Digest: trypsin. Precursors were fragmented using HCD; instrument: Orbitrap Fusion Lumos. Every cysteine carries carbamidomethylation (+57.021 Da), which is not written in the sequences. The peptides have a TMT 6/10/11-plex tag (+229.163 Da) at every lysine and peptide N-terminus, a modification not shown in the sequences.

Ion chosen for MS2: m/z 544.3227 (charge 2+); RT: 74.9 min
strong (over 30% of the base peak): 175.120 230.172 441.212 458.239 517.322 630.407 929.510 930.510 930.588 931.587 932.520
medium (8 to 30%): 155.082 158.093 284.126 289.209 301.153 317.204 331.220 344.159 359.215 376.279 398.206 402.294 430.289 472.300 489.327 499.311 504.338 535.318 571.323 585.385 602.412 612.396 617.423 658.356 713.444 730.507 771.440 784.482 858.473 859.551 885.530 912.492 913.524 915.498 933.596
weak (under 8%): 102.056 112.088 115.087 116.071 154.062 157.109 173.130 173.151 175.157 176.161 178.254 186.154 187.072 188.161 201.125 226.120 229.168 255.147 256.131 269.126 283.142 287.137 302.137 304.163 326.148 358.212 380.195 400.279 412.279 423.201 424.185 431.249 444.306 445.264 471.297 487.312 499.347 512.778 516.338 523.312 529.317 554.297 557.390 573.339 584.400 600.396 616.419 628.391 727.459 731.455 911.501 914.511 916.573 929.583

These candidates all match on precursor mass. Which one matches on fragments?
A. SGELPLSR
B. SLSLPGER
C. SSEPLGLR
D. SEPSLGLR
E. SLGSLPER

B = SLSLPGER. Ion matches (b and y): 4 for A, 13 for B, 4 for C, 4 for D and 9 for E.

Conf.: confident, 99%
Fragment matches:
b3	517.322
y4-NH3	441.212
y1	175.120
b4	630.407
tag ion	230.172
y4	458.239
b1	317.204
a4	602.412
b2	430.289
PGE internal	284.126
y6	658.356
y7	771.440
b3-H2O	499.311
b4-H2O	612.396
b6	784.482
p-H2O^2	535.318
y1-NH3	158.093
b7	913.524
a1	289.209
PG internal	155.082
y5	571.323
a2	402.294
a3	489.327
a7	885.530
y3-NH3	344.159
y2-NH3	287.137
immonium R-NH3	112.088
y5-NH3	554.297
immonium E	102.056
LS-CO internal	173.130
LS internal	201.125
y2	304.163
GE internal	187.072
b2-H2O	412.279
y1-H2O	157.109
b5	727.459